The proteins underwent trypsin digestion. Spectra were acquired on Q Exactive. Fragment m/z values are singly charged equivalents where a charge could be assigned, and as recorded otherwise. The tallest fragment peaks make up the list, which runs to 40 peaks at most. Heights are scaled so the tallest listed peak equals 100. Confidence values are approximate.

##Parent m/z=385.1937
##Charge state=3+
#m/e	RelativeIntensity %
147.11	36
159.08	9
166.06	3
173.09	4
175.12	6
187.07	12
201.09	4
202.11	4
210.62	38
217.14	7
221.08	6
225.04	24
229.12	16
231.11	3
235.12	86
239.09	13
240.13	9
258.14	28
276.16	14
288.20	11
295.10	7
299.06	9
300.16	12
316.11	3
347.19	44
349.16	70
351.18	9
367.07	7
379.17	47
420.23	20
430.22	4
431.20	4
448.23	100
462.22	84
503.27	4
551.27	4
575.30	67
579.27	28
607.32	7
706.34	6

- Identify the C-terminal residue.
  Lysine, written K.

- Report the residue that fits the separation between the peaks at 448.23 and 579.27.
  Gap of 131.04 observed, consistent with residue mass 131.04 for methionine (M).

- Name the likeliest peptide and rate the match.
  PHNVMIDAEK (prob. 99%)

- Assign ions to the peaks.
    147.11 y1
  276.16 y2
  347.19 y3
  462.22 y4
  575.30 y5
  706.34 y6
  235.12 b2
  349.16 b3
  448.23 b4
  579.27 b5
  258.14 y2-H2O
  430.22 b4-H2O
  431.20 b4-NH3
  420.23 a4
  551.27 a5
  159.08 internal DA-CO
  173.09 internal AE-CO
  187.07 internal DA
  201.09 internal AE
  229.12 internal ID
  300.16 internal IDA
  316.11 internal DAE
  351.18 internal HNV

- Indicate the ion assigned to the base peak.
  You are looking at b4 at m/z 448.23, which corresponds to the first 4 residues (PHNV), charge 1+.